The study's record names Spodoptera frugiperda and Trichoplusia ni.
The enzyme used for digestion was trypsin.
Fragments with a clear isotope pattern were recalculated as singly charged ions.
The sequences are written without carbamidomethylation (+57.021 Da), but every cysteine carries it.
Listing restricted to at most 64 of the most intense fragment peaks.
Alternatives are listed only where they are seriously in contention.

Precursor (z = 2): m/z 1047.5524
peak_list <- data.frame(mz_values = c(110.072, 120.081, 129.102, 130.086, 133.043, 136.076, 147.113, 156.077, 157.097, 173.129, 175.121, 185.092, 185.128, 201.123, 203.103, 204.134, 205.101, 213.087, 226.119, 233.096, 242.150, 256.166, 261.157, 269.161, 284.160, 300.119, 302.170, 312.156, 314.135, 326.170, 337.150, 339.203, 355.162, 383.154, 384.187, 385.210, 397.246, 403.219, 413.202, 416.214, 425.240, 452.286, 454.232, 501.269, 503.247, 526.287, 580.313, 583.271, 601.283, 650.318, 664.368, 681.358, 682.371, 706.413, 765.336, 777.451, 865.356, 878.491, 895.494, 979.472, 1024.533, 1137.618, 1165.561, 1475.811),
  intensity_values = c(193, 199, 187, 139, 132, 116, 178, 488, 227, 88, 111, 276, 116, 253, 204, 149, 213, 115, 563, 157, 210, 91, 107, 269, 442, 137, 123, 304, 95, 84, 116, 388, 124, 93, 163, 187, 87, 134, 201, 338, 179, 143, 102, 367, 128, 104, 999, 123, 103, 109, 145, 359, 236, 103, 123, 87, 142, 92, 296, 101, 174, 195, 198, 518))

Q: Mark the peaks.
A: 110.07 imm. H, 156.08 y1, 185.09 b2-H2O, 203.10 b2, 269.16 y2, 284.16 b3-H2O, 302.17 b3, 312.16 internal PVD, 314.14 internal SEP, 337.15 internal EPQ-H2O, 339.20 internal PQL, 355.16 internal EPQ, 384.19 y3, 385.21 b4-H2O, 403.22 b4, 413.20 internal TPVD, 425.24 internal PVDL, 452.29 internal PQLL, 580.31 y5, 601.28 b6-H2O, 681.36 y6, 895.49 y8, 1024.53 y9, 1137.62 y10, 1475.81 y13

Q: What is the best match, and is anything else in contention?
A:
1) TTVTSEPQLLETITPVDLH	secure, 99%

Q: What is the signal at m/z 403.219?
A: The ion b4 gives the peak at m/z 403.219; it corresponds to the first 4 residues (TTVT), charge 1+.

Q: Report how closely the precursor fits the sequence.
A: Expected m/z 1047.5519; deviation +0.5 ppm.

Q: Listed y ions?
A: y1, y2, y3, y5, y6, y8, y9, y10 and y13.

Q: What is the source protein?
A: NAD(+) kinase (LOC118280033, A0A9R0F428, Spodoptera frugiperda), residues 202 to 220; number of other genes with the same peptide: 2.